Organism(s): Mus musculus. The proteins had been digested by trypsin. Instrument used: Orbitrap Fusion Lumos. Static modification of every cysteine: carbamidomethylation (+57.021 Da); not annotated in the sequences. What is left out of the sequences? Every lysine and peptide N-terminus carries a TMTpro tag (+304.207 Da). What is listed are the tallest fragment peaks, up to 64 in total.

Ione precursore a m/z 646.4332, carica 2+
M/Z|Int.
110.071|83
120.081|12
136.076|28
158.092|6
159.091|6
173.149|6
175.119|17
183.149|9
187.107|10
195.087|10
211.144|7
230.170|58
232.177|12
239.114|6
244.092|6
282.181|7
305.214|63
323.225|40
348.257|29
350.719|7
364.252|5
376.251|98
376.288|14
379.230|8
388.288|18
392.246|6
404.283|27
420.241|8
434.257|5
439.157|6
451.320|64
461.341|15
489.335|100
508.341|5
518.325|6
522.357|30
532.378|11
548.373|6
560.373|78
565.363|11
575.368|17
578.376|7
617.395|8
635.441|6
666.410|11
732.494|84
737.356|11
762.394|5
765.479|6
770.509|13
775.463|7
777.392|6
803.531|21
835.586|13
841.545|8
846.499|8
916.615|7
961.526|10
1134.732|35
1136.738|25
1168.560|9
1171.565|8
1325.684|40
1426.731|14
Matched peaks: 451.320 -> y1, 522.357 -> y2, 635.441 -> y3, 732.494 -> y4, 803.531 -> y5, 916.615 -> y6, 376.251 -> b1, 489.335 -> b2, 560.373 -> b3, 770.509 -> b5, 841.545 -> b6, 348.257 -> a1, 461.341 -> a2, 532.378 -> a3, 183.149 -> int PI-CO, 211.144 -> int PI, 282.181 -> int IAP, 305.214 -> whole tag
Candidates:
1. AIAPIAK (low, 55%)
2. AAIPIAK (very low, 20%)
3. other (very low, 25%)
The peaks leave doubt about the order of one residue pair.
Neutral mass: 1290.852 Da